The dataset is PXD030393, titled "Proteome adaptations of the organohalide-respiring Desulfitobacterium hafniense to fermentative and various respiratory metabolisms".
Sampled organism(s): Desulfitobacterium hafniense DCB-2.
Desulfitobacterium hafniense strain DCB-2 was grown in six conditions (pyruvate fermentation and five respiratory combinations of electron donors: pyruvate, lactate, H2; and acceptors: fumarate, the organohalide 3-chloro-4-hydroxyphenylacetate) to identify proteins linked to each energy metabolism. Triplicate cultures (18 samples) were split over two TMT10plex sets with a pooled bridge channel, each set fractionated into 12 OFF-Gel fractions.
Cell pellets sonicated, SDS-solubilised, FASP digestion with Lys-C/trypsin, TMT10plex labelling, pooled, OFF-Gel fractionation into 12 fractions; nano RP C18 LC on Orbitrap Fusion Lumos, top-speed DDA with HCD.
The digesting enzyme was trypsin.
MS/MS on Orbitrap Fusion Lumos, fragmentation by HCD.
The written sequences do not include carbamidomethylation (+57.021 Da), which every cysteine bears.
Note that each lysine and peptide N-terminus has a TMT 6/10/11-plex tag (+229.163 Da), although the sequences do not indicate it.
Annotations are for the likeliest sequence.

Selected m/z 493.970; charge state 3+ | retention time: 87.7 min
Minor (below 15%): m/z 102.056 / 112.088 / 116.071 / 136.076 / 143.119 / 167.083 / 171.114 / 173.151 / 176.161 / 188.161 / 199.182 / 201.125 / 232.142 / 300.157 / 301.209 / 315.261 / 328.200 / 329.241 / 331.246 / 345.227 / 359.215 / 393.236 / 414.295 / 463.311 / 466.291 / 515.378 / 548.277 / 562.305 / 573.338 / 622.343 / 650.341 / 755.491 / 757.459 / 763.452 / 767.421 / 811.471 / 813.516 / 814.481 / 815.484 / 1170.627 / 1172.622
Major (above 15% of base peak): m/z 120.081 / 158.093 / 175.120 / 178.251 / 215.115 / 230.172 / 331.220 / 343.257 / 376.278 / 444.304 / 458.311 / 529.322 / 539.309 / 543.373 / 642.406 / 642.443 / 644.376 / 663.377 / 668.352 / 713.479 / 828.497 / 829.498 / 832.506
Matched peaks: 102.06 [immonium E], 230.17 [cleaved tag], 300.16 [AVE internal], 331.22 [b1], 376.28 [y1], 444.30 [b2], 515.38 [a3], 539.31 [y2], 543.37 [b3], 642.44 [b4], 650.34 [y3-H2O], 668.35 [y3], 713.48 [b5], 767.42 [y4]
Best match: TIVVAVEM[Dioxidation]K
P(correct): 0.90
Other possibilities: none
Molecular formula: C60[13C]8H120N12[15N]2O19S
Backbone bonds with an ion: 8 of 8
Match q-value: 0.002